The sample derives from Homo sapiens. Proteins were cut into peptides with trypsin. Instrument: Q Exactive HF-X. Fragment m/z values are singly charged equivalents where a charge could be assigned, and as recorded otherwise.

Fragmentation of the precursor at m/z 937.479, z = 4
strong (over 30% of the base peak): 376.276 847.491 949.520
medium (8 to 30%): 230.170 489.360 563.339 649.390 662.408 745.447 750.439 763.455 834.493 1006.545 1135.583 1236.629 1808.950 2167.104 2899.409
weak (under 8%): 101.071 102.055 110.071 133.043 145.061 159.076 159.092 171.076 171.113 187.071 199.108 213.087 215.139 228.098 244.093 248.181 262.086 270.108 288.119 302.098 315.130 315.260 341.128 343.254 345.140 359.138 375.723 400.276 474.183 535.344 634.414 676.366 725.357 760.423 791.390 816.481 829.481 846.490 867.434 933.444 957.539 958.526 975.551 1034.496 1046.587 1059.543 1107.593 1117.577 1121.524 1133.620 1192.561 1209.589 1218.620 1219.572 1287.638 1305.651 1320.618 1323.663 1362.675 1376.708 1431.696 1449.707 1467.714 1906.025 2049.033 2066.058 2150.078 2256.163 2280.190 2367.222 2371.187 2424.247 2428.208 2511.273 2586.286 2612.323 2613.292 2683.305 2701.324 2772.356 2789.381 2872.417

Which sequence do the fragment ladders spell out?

In neutral form, the 4+ precursor at m/z 937.479 has a mass of 3745.887 Da.

y series, read from the C-terminus, starting from water plus a proton (19.018):
y1 376.276: +357.258 = K(+229.16)
y2 489.360: +113.084 = L/I
y3 649.390: +160.030 = C(+57.02)
y4 750.439: +101.049 = T
y5 847.491: +97.052 = P
y6 975.551: +128.060 = Q
y7 1046.587: +71.036 = A
y8 1133.620: +87.033 = S
y10 1376.708: +243.088 = possibly D + Q, or E + N, or G + W (order not shown)
y 1906.025: +529.317 = a gap (residues unknown)
y 2066.058: +160.033 = C(+57.02)
y 2167.104: +101.046 = T
y 2280.190: +113.086 = L/I
y 2367.222: +87.032 = S
y 2424.247: +57.025 = G
y 2511.273: +87.026 = S
y 2612.323: +101.050 = T
End of the y ladder to MH+: 1134.57 = a gap (residues unknown)

b series, N-terminal end first, starting from the mass of a proton (1.007):
b1 343.254: +342.247 = L/I with the terminal +229.16
b2 400.276: +57.022 = G
b3 563.339: +163.063 = Y
b4 662.408: +99.069 = V
b5 763.455: +101.047 = T
b6 834.493: +71.038 = A
b7 949.520: +115.027 = D
b8 1006.545: +57.025 = G
b9 1135.583: +129.038 = E
b10 1236.629: +101.046 = T
b11 1323.663: +87.034 = S
b13 1467.714: +144.051 = possibly G + S (order not shown)
b 2256.163: +788.449 = a gap (residues unknown)
b 2371.187: +115.024 = D
b 2428.208: +57.021 = G
b 2701.324: +273.116 = possibly C(+57.02) + L/I, or S + W (order not shown)
b 2772.356: +71.032 = A

The complement of y 1906.025 lies 414.29 from b 2256.163: possibly G + K(+229.16) (order not shown)
The complement of y 1133.620 lies 186.07 from b 2428.208: W

Putting the steps together: (tmt)-LGYVTADGETSGSLTC(cam)[414.29]DGWSAQPTC(cam)LK(tmt). This is not a full sequence. Read L as L or I.

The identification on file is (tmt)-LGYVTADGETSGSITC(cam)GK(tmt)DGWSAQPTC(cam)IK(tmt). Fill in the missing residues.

The gap of 414.29 is GK(tmt), calculated 414.279.
The peptide's calculated mass is 3745.890 Da.

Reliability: confident, 99%
Marked peaks: 847.491 y5+, 949.520 b7+, 376.276 y1+, 1135.583 b9+, 662.408 b4+, 763.455 b5+, 230.170 cleaved tag, 649.390 y3+, 2167.104 y15+, 1006.545 b8+, 563.339 b3+, 834.493 b6+, 489.360 y2+, 750.439 y4+, 1236.629 b10+, 745.447 b5-H2O+, 816.481 b6-H2O+, 2371.187 b19+, 1906.025 y13+, 2424.247 y18+, 2511.273 y19+, 957.539 y6-H2O+, 187.071 int. AD, 2428.208 b20+, 1305.651 b11-H2O+, 288.119 int. TAD, 958.526 y6-NH3+, 1449.707 b13-H2O+, 2066.058 y14+, 343.254 b1+, 1362.675 b12-H2O+, 1467.714 b13+, 2280.190 y16+, 2150.078 y15-NH3+, 2256.163 b18+, 159.092 imm W, 829.481 y5-H2O+, 1218.620 b10-H2O+, 975.551 y6+, 1133.620 y8+, 171.113 int. PT-CO, 359.138 int. DGW, 2772.356 b23+, 199.108 int. PT, 1046.587 y7+, 1376.708 y10+, 535.344 a3+, 302.098 int. DGE, 400.276 b2+, 102.055 imm E, 159.076 int. SA, 2701.324 b22+, 101.071 imm Q, 634.414 a4+, 2367.222 y17+, 2683.305 b22-H2O+, 1107.593 a9+, 1323.663 b11+, 2612.323 y20+, 270.108 int. TAD-H2O, 375.723 y4++, 676.366 int. TC(cam)GK(tmt), 244.093 int. ADG, 133.043 imm C(cam), 2049.033 y14-NH3+, 262.086 int. TC(cam), 1117.577 b9-H2O+, 145.061 int. SG, 345.140 int. TADG, 315.260 a1+, 215.139 int. IT